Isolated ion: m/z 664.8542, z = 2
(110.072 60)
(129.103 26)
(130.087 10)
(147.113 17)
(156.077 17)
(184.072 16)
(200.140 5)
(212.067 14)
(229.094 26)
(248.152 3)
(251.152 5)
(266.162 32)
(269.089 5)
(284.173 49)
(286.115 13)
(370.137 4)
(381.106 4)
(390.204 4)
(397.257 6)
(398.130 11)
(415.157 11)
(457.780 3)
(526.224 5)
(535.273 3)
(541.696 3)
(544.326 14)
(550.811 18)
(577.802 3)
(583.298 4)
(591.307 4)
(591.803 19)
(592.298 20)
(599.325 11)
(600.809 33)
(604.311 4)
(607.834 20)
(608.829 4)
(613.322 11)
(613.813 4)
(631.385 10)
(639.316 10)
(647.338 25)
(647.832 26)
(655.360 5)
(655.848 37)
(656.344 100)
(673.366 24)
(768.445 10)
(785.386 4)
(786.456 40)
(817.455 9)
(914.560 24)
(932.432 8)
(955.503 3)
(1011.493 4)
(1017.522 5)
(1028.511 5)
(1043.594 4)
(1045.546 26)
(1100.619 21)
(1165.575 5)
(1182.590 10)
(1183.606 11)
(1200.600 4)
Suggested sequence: NNGEKLEFLHK, 0.99
Modified residues: none | Chemical formula: C59H93N17O18 | Monoisotopic mass: 1327.6884 Da | Error: +4.1 ppm | Explained intensity: 74% | Backbone bonds with an ion: 10 of 10 | Measured neutral mass: 1327.694 Da
Ions assigned:
(110.072 60) "immonium H"
(129.103 26) "y1-H2O+"
(130.087 10) "y1-NH3+"
(147.113 17) "y1+"
(156.077 17) "n/a"
(184.072 16) "n/a"
(200.140 5) "n/a"
(212.067 14) "b2-NH3+"
(229.094 26) "b2+"
(248.152 3) "n/a"
(251.152 5) "internal-LH"
(266.162 32) "y2-H2O+"
(269.089 5) "b3-NH3+"
(284.173 49) "y2+"
(286.115 13) "b3+"
(370.137 4) "n/a"
(381.106 4) "n/a"
(390.204 4) "internal-LEF"
(397.257 6) "y3+"
(398.130 11) "b4-NH3+"
(415.157 11) "b4+"
(457.780 3) "y7++"
(526.224 5) "b5-NH3+"
(535.273 3) "n/a"
(541.696 3) "n/a"
(544.326 14) "y4+"
(550.811 18) "y9++"
(577.802 3) "n/a"
(583.298 4) "n/a"
(591.307 4) "n/a"
(591.803 19) "b10++"
(592.298 20) "n/a"
(599.325 11) "y10-NH3++"
(600.809 33) "n/a"
(604.311 4) "n/a"
(607.834 20) "y10++"
(608.829 4) "n/a"
(613.322 11) "n/a"
(613.813 4) "n/a"
(631.385 10) "n/a"
(639.316 10) "b6-NH3+"
(647.338 25) "n/a"
(647.832 26) "n/a"
(655.360 5) "y5-H2O+"
(655.848 37) "parent-H2O++"
(656.344 100) "b6+"
(673.366 24) "y5+"
(768.445 10) "y6-H2O+"
(785.386 4) "b7+"
(786.456 40) "y6+"
(817.455 9) "n/a"
(914.560 24) "y7+"
(932.432 8) "n/a"
(955.503 3) "n/a"
(1011.493 4) "n/a"
(1017.522 5) "n/a"
(1028.511 5) "b9-NH3+"
(1043.594 4) "y8+"
(1045.546 26) "b9+"
(1100.619 21) "y9+"
(1165.575 5) "b10-NH3+"
(1182.590 10) "b10+"
(1183.606 11) "n/a"
(1200.600 4) "n/a"

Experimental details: The sample analysed here came from Homo sapiens. For these spectra the fragmentation method was HCD.